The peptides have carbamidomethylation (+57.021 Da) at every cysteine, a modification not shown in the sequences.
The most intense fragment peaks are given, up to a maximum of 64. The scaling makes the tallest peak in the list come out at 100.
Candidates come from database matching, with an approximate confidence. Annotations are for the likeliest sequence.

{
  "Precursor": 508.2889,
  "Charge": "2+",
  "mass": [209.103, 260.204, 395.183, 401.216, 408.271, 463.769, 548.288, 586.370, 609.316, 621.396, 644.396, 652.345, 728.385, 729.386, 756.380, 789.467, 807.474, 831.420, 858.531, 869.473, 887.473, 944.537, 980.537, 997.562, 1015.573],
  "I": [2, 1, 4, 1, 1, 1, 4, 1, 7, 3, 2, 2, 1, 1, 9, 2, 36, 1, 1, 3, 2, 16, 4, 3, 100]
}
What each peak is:
y4: 621.396
y5: 807.474
y6: 944.537
b2: 209.103
b3: 395.183
b4: 609.316
b5: 756.380
b6: 869.473
a5: 728.385
p: 1015.573
internal-WK[+86.0368]F: 548.288
Proposed peptides:
1. AHWK[+86.0368]FLK, 0.90
Mods: hydroxyisobutyrylation on K4 | Elemental formula: C51H74N12O10 | Share of listed intensity explained: 88% | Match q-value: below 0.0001 | Protein: Exportin-1 (Xpo1, Q6P5F9) | Residues: 557-563 | Order taken from the database: none

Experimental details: The biological material was derived from Mus musculus. Sample conditions: material: kidney. Protease used: trypsin. Spectra from timsTOF Pro. Charge deconvolution was applied to those fragments whose charge was readable.